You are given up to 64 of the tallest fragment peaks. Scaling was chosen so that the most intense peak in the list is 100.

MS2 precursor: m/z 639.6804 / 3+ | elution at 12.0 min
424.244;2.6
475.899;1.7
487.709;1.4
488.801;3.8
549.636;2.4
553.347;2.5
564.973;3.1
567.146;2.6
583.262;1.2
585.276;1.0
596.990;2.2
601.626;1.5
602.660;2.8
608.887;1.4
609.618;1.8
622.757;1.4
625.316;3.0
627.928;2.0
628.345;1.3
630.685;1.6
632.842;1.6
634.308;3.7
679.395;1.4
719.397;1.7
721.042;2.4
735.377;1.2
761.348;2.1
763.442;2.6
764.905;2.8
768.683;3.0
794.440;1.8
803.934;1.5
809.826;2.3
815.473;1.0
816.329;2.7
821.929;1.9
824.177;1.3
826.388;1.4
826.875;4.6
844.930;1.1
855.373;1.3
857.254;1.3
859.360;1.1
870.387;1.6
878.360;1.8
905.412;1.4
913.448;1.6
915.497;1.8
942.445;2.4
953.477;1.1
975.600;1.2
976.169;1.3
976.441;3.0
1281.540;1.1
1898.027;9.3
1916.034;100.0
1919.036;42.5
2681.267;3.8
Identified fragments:
424.24,y7++
975.60,y8+ +K
679.40,y12++
915.50,y17++
942.45,b10+
625.32,b13-NH3++
Candidate sequences:
1) STSANVDVAPKPVYRASR-(-0.98): toss-up
Measured neutral mass: 1916.019 Da

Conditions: The sample was obtained from Mus musculus. No protease step here; the peptides were measured undigested. The peptides were measured on timsTOF Pro.